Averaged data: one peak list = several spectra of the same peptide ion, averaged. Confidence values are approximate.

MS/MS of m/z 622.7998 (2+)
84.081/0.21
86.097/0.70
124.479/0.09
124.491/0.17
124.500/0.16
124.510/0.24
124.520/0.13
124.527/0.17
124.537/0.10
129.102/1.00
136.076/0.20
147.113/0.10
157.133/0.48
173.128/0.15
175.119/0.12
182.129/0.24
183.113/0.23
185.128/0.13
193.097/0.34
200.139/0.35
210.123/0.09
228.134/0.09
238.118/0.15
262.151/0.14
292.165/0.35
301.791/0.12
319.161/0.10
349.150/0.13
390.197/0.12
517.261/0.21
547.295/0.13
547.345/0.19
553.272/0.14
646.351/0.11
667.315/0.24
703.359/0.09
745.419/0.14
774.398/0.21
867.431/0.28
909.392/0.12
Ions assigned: 147.113: y1+ | 319.161: y3+ | 390.197: y4+ | 703.359: y7+ | 774.398: y8+ | 129.102: y1-H2O+ | 84.081: imm(K-NH3) | 86.097: imm(L/I) | 136.076: imm(Y)
Leading candidate: KVY(+79.97)AAIEAGDK
Certainty: 99%
Mods: phosphorylation on Y3; Protein match: Small ribosomal subunit protein bS20 (rpsT, P0A7U7); Position in protein: 34-44; Species: Escherichia coli; Residues the ladder does not order: K1-Y3, A5-E7, G9-D10

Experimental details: The material is from Escherichia coli. The data were collected using HCD fragmentation.